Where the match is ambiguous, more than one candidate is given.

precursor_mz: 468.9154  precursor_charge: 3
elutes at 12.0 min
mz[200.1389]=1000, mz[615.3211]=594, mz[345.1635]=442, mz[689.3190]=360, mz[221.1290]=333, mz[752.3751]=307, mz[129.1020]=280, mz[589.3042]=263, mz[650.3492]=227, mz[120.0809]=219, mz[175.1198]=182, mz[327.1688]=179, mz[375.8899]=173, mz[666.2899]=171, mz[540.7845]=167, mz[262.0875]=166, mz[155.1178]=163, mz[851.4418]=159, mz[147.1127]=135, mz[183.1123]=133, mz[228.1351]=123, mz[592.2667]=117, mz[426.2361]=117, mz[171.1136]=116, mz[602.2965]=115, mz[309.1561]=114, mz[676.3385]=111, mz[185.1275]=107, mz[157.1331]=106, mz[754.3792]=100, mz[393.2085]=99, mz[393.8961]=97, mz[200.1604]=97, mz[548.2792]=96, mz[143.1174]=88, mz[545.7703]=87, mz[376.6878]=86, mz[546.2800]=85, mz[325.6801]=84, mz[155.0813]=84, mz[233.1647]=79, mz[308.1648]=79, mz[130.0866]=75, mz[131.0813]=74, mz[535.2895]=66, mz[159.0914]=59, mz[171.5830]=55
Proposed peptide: NIPTQVHPQGSAR
P(correct): 0.99
Modifications: none | Monoisotopic mass: 1403.7270 Da | Precursor mass error: -1.8 ppm | Backbone bonds with an ion: 7 of 12 | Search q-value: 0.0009 | Precursor neutral mass: 1403.724 Da | Stretches of unproven order: N1-I2, P8-A12
Annotated peaks:
mz[200.1389]=1000 "a2", mz[615.3211]=594 "y6", mz[345.1635]=442 "unassigned", mz[689.3190]=360 "unassigned", mz[221.1290]=333 "unassigned", mz[752.3751]=307 "y7", mz[129.1020]=280 "unassigned", mz[589.3042]=263 "y11^2", mz[650.3492]=227 "unassigned", mz[120.0809]=219 "unassigned", mz[175.1198]=182 "y1", mz[327.1688]=179 "internal-PTQ", mz[375.8899]=173 "unassigned", mz[666.2899]=171 "unassigned", mz[540.7845]=167 "y10^2", mz[262.0875]=166 "unassigned", mz[155.1178]=163 "unassigned", mz[851.4418]=159 "y8", mz[147.1127]=135 "unassigned", mz[183.1123]=133 "unassigned", mz[228.1351]=123 "b2", mz[592.2667]=117 "unassigned", mz[426.2361]=117 "b4", mz[171.1136]=116 "unassigned", mz[602.2965]=115 "unassigned", mz[309.1561]=114 "internal-PTQ-18", mz[676.3385]=111 "unassigned", mz[185.1275]=107 "unassigned", mz[157.1331]=106 "unassigned", mz[754.3792]=100 "unassigned", mz[393.2085]=99 "y11^3", mz[393.8961]=97 "unassigned", mz[200.1604]=97 "unassigned", mz[548.2792]=96 "unassigned", mz[143.1174]=88 "unassigned", mz[545.7703]=87 "unassigned", mz[376.6878]=86 "y7^2", mz[546.2800]=85 "unassigned", mz[325.6801]=84 "unassigned", mz[155.0813]=84 "unassigned", mz[233.1647]=79 "unassigned", mz[308.1648]=79 "y6^2", mz[130.0866]=75 "unassigned", mz[131.0813]=74 "unassigned", mz[535.2895]=66 "unassigned", mz[159.0914]=59 "unassigned", mz[171.5830]=55 "unassigned"

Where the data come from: Protein digestion was performed with trypsin. Measurements were performed with Q Exactive HF as the instrument.